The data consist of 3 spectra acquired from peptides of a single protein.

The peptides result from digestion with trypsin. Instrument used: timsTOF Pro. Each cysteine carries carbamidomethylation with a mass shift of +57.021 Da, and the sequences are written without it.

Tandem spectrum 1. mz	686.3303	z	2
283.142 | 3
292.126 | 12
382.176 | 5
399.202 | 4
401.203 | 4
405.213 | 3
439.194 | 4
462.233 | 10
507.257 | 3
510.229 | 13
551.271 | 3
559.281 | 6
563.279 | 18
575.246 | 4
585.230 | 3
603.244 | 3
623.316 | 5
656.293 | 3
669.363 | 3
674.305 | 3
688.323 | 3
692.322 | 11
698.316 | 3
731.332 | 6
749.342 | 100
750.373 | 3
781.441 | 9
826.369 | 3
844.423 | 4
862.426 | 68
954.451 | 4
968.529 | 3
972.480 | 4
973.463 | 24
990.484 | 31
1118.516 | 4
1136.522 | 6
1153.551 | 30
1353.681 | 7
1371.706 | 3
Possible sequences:
1. AFYQIGETWEK, probability 99%
Fragment matches:
462.233 → y3+
563.279 → y4+
692.322 → y5+
749.342 → y6+
862.426 → y7+
990.484 → y8+
1153.551 → y9+
382.176 → b3+
510.229 → b4+
623.316 → b5+
674.305 → y5-H2O+
731.332 → y6-H2O+
844.423 → y7-H2O+
972.480 → y8-H2O+
973.463 → y8-NH3+
1136.522 → y9-NH3+
292.126 → internal-YQ
401.203 → internal-IGET
405.213 → internal-YQI
439.194 → internal-FYQ

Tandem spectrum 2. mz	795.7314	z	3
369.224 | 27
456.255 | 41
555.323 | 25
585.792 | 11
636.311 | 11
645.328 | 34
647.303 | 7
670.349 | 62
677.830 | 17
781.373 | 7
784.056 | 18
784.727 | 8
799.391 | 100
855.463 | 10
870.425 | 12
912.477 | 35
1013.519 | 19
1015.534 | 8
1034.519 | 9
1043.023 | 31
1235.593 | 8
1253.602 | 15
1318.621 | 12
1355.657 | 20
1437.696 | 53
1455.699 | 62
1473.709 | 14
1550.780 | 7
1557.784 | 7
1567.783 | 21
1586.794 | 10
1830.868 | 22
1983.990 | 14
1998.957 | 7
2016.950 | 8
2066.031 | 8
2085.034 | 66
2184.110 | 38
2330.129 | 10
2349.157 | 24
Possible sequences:
1. NSVTSRPLEGETTTLEDVSPPR, probability 99%
Fragment matches:
369.224 → y3+
456.255 → y4+
555.323 → y5+
670.349 → y6+
799.391 → y7+
912.477 → y8+
1013.519 → y9+
1983.990 → y18+
2085.034 → y19+
1043.023 → y19++
2184.110 → y20+
645.328 → b6+
855.463 → b8+
585.792 → b11++
636.311 → b12++
1473.709 → b14+
1586.794 → b15+
1830.868 → b17+
2016.950 → b19+
781.373 → y7-H2O+
1034.519 → y19-NH3++
1253.602 → b12-H2O+
677.830 → b13-H2O++
1455.699 → b14-H2O+
1998.957 → b19-H2O+

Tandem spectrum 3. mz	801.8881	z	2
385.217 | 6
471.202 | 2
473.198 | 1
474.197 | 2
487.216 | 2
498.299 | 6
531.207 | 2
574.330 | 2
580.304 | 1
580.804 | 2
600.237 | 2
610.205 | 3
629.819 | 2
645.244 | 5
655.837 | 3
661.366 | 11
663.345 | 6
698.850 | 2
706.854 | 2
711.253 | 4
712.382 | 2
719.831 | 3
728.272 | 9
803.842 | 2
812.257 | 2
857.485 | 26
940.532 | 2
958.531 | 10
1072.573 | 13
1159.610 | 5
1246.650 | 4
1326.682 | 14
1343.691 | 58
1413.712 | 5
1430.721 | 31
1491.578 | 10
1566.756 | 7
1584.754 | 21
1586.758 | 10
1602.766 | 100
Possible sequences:
1. GDSPSSNTPVYITHK, probability 99%
Fragment matches:
385.217 → y3+
498.299 → y4+
661.366 → y5+
857.485 → y7+
958.531 → y8+
1072.573 → y9+
1159.610 → y10+
580.304 → y10++
1246.650 → y11+
1343.691 → y12+
1430.721 → y13+
531.207 → b6+
645.244 → b7+
940.532 → y8-H2O+
663.345 → y12-H2O++
1413.712 → y13-NH3+
706.854 → y13-H2O++
728.272 → b8-H2O+
719.831 → b14-H2O++
1602.766 → precursor+
487.216 → internal-PSSNT

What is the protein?
Fibronectin (fn1b, A0A8C9ZX75, Sander lucioperca).